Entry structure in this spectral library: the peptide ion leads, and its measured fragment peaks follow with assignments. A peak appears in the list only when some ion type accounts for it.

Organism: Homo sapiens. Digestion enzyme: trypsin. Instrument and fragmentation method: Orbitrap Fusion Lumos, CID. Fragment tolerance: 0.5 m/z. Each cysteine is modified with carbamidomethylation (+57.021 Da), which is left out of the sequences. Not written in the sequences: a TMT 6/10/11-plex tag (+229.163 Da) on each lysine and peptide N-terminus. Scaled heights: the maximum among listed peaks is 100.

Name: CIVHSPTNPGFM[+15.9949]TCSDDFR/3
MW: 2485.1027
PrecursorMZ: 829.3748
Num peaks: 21
322.17 37 y2
413.87 18 b5++
503.38 13 b2
570.09 45 b8++
602.38 24 b3
647.11 13 b10++
675.07 66 y11++
732.24 9 y12++
739.50 38 b4
740.51 16 b4 M+1
794.11 19 b12++
799.33 17 y6
808.47 100 b5-H2O
809.37 10 b5-H2O M+1
874.75 17 y15++
900.44 17 y7
1025.83 18 b16++
1047.48 13 y8
1083.38 88 b17++
1138.67 25 b8
1348.57 32 y11
Confidence: 0.99

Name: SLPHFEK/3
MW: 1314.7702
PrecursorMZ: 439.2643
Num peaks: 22
326.85 11 y3++
332.79 100 b4++
376.33 35 y1
377.36 3 y1 M+1
395.31 3 y4++
402.35 2 a2
406.33 25 b5++
430.35 55 b2
431.27 6 b2 M+1
433.39 9 prec-H2O+++
470.90 19 b6++
487.38 6 y2-H2O
505.39 71 y2
506.34 7 y2 M+1
509.34 3 b3-H2O
527.41 32 b3
528.35 4 b3 M+1
652.44 90 y3
653.41 15 y3 M+1
664.42 24 b4
665.45 4 b4 M+1
789.49 3 y4
Confidence: 0.99

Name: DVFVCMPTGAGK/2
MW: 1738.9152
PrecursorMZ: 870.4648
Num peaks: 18
345.19 12 b1
376.29 23 y1
444.27 39 b2
561.40 15 y4
591.42 38 b3
662.39 12 y5
690.48 28 b4
741.49 19 y6-H2O
759.44 100 y6
850.37 49 b5
861.78 26 prec-H2O++
890.50 27 y7
981.49 61 b6
1050.52 49 y8
1149.61 37 y9
1296.72 38 y10
1307.67 11 b10
1395.76 15 y11
Confidence: 0.99

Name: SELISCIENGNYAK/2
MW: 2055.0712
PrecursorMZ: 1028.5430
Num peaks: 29
376.26 14 y1
418.27 8 a2
446.28 45 b2
531.40 17 a3
559.36 59 b3
610.45 13 y3
672.50 53 b4
741.45 8 b5-H2O
759.47 18 b5
781.53 25 y5
895.58 37 y6
901.53 11 b6-H2O
919.51 25 b6
1004.65 10 a7
1006.64 21 y7-H2O
1019.90 29 prec-H2O++
1137.67 23 y8
1161.65 35 b8
1275.70 16 b9
1297.72 26 y9
1367.70 10 y10-NH3
1384.76 100 y10
1385.78 8 y10 M+1
1446.75 15 b11
1497.86 30 y11
1609.84 19 b12
1610.89 24 y12
1680.83 20 b13
1740.03 7 y13
Confidence: 0.99

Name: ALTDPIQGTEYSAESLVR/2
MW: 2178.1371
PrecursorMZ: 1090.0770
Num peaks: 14
414.31 5 b2
630.42 53 b4
840.54 6 b6
924.54 5 y8
939.89 11 y17++
968.60 6 b7
1211.64 9 y11
1255.80 5 b10
1339.74 5 y12
1549.86 100 y14
1550.77 10 y14 M+1
1664.85 7 y15
1705.85 6 b14
1765.87 6 y16
Confidence: 0.99